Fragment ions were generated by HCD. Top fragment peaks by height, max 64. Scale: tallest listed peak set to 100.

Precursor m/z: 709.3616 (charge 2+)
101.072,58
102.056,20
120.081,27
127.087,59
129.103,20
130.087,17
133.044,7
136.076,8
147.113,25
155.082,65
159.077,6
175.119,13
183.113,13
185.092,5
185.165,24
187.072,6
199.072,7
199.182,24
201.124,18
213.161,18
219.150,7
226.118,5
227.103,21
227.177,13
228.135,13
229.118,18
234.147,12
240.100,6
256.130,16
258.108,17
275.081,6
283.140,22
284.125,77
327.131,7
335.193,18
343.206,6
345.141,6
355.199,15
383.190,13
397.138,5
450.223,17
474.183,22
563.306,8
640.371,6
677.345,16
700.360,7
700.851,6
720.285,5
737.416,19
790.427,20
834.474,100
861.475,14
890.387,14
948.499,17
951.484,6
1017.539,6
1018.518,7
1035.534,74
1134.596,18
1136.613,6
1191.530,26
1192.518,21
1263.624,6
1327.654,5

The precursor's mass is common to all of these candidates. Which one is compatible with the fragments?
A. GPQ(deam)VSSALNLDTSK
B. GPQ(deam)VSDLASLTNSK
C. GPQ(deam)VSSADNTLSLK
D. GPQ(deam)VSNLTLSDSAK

A, GPQ(deam)VSSALNLDTSK. Count the b and y ions that match: 15 for A, 9 for B, 10 for C and 8 for D.

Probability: 99%
Interpreted peaks: 284.125 b3, 1035.534 y10, 155.082 b2, 127.087 a2, 147.113 y1, 227.103 internal PQ(deam), 129.103 y1-H2O, 790.427 y7, 201.124 internal Q(deam)V-CO, 1134.596 y11, 229.118 internal Q(deam)V, 335.193 y3, 450.223 y4, 130.087 y1-NH3, 948.499 y9, 677.345 y6, 256.130 a3, 355.199 a4, 861.475 y8, 383.190 b4, 228.135 internal LN, 234.147 y2, 563.306 y5, 1018.518 y10-NH3, 700.360 precursor-H2O++, 159.077 internal SA, 1263.624 y12, 1017.539 y10-H2O, 700.851 precursor-NH3++, 951.484 b10-NH3